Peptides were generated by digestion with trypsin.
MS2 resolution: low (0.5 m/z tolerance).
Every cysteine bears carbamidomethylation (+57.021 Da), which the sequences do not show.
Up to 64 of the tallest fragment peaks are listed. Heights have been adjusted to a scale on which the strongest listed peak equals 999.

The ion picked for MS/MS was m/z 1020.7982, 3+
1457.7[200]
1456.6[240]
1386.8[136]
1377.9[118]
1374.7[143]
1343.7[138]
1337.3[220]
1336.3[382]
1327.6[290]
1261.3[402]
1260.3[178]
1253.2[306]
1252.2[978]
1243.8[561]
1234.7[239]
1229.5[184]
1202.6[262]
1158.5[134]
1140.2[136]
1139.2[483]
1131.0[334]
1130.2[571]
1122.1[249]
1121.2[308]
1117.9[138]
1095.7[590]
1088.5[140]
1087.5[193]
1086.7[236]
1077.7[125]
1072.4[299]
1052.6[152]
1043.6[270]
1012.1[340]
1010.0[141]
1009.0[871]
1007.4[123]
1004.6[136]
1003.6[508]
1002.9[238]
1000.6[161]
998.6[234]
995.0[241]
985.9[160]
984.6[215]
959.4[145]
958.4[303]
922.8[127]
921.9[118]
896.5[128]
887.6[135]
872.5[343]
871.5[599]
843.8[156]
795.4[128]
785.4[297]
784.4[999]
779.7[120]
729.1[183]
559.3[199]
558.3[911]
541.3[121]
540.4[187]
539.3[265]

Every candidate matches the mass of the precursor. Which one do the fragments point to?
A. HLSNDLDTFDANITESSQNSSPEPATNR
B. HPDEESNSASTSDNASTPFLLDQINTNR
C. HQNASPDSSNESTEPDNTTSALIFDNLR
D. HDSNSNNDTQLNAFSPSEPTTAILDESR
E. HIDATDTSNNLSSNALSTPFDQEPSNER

HLSNDLDTFDANITESSQNSSPEPATNR, labeled A. b and y ions matched: 24 for A, 7 for B, 3 for C, 4 for D and 6 for E.

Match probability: 99%
Matched peaks:
  558.3 y5
  784.4 y7
  871.5 y8
  958.4 y9
  1072.4 y10
  1374.7 y13
  795.4 b7
  896.5 b8
  1158.5 b10
  1229.5 b11
  1343.7 b12
  1456.6 b13
  729.1 b13^2
  779.7 b14^2
  843.8 b15^2
  887.6 b16^2
  995.0 b18^2
  1095.7 b20^2
  1139.2 b21^2
  1252.2 b23^2
  1336.3 b25^2
  1386.8 b26^2
  921.9 b17-H2O^2
  1086.7 b20-H2O^2
  1130.2 b21-H2O^2
  539.3 a5
  559.3 y5+i
  785.4 y7+i
  872.5 y8+i
  959.4 y9+i
  1457.7 b13+i